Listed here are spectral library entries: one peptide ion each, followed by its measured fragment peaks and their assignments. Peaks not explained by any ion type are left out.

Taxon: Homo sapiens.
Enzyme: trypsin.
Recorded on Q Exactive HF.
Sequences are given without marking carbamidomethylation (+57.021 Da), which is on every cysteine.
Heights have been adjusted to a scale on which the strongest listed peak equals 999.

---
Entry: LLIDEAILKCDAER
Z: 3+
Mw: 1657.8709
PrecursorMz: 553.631
peakList:
  175.1187: 172  # y1
  199.1805: 999  # a2
  201.1232: 41  # int. ID-CO
  227.1761: 322  # b2
  229.1174: 165  # int. ID
  242.1862: 42  # int. LK
  245.0768: 168  # int. DE
  316.1154: 307  # int. DEA
  358.1629: 186  # int. IDE
  375.1981: 187  # y3
  429.2008: 320  # int. IDEA
  446.2192: 74  # y7++
  538.2795: 188  # y9++
  593.7980: 140  # y10-H2O++
  602.7988: 72  # y10++
  650.2591: 328  # y5
  660.3163: 307  # y11++
  716.8649: 358  # y12++
  773.4019: 58  # y13++
  778.3507: 510  # y6
  891.4329: 594  # y7
  1004.5145: 236  # y8
  1075.5470: 57  # y9
  1319.6222: 147  # y11
Probability correct: 99%

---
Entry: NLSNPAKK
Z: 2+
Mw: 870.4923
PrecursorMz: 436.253
peakList:
  129.1024: 728  # y1-H2O
  130.0866: 232  # y1-NH3
  147.1131: 371  # y1
  200.1394: 999  # a2
  228.1346: 219  # b2
  275.2080: 118  # y2
  297.1923: 194  # int. PAK
  299.1364: 37  # int. SNP
  370.1721: 78  # int. SNPA
  443.2986: 344  # y4
  557.3430: 95  # y5
  644.3726: 617  # y6
  757.4563: 47  # y7
Probability correct: 99%

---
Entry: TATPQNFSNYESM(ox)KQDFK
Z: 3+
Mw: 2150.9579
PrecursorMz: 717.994
peakList:
  101.0713: 114  # immonium Q
  102.0548: 59  # immonium E
  120.0808: 204  # immonium F
  129.1023: 310  # y1-H2O
  130.0862: 143  # y1-NH3
  136.0756: 356  # immonium Y
  145.0971: 817  # a2
  147.1133: 242  # y1
  171.1130: 37  # int. TP-CO
  173.0920: 999  # b2
  181.0973: 62  # int. TP-H2O
  198.1235: 62  # int. PQ-CO
  199.1080: 34  # int. TP
  226.1188: 445  # int. PQ
  243.1081: 43  # int. QN
  274.1396: 197  # b3
  276.1690: 39  # y2-H2O
  294.1808: 780  # y2
  340.1607: 233  # int. PQN
  409.2099: 45  # y3
  487.2298: 61  # int. PQNF
  519.2543: 34  # y4-H2O
  520.2429: 54  # y4-NH3
  537.2658: 118  # y4
  626.9443: 113  # y15+++
  627.2798: 142  # y15+++ M+1
  665.3613: 113  # y5
  688.2963: 42  # y11-NH3++
  696.8029: 47  # y11++
  770.3327: 41  # y12++
  795.3566: 47  # y6-NH3
  812.3843: 53  # y6
  827.3569: 123  # y13++
  882.8771: 98  # y14-NH3++
  891.3912: 46  # y14++
  899.4230: 178  # y7
  907.9164: 136  # y15-CH4SO++
  939.9142: 128  # y15++
  1028.4519: 58  # y8
  1191.5242: 58  # y9
  1328.5978: 58  # y11-CH4SO
Probability correct: 99%

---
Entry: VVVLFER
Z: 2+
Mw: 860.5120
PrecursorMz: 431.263
peakList:
  171.1492: 944  # a2
  175.1190: 352  # y1
  199.1435: 362  # b2
  451.2258: 131  # y3
  564.3155: 408  # y4
  663.3841: 999  # y5
Probability correct: 95%

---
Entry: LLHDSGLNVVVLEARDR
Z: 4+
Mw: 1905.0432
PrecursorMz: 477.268
peakList:
  110.0715: 147  # immonium H
  171.1495: 197  # int. VV-CO
  175.1194: 420  # y1
  199.1437: 72  # int. VV
  253.0926: 77  # int. HD
  259.1458: 185  # y4++
  364.2338: 62  # b3
  380.2078: 342  # y6++
  429.7424: 999  # y7++
  479.2773: 837  # y8++
  500.2568: 52  # y4-NH3
  528.8108: 219  # y9++
  577.3135: 77  # y10-NH3++
  585.8348: 256  # y10++
  623.3174: 280  # b6
  629.2972: 64  # y5-NH3
  736.3914: 138  # b7
  742.3806: 51  # y6-NH3
  850.4397: 166  # b8
Probability correct: 99%

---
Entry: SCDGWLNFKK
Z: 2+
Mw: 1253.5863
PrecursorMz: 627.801
peakList:
  120.0811: 126  # immonium F
  129.1022: 741  # y1-H2O
  130.0858: 222  # y1-NH3
  133.0427: 174  # immonium C(cam)
  147.1123: 300  # y1
  159.0921: 276  # immonium W
  220.0753: 275  # a2
  228.1336: 59  # int. LN
  234.1220: 48  # int. NF-CO
  244.1074: 35  # int. GW
  248.0699: 549  # b2
  257.1949: 36  # y2-H2O
  262.1169: 76  # int. NF
  275.2077: 271  # y2
  276.0648: 62  # int. CD
  276.1697: 220  # int. FK
  357.1907: 53  # int. GWL
  359.1340: 165  # int. DGW
  363.0942: 75  # b3
  390.2098: 39  # int. NFK
  402.1100: 37  # b4-H2O
  422.2743: 226  # y3
  446.7531: 39  # y7++
  472.2192: 76  # int. DGWL
  504.2652: 46  # y8++
  519.2899: 79  # y4-NH3
  536.3171: 323  # y4
  575.2795: 50  # y9-H2O++
  584.2809: 148  # y9++
  649.4026: 301  # y5
  835.4796: 134  # y6
  892.5032: 434  # y7
  990.5005: 132  # y8-NH3
  1007.5289: 999  # y8
Probability correct: 99%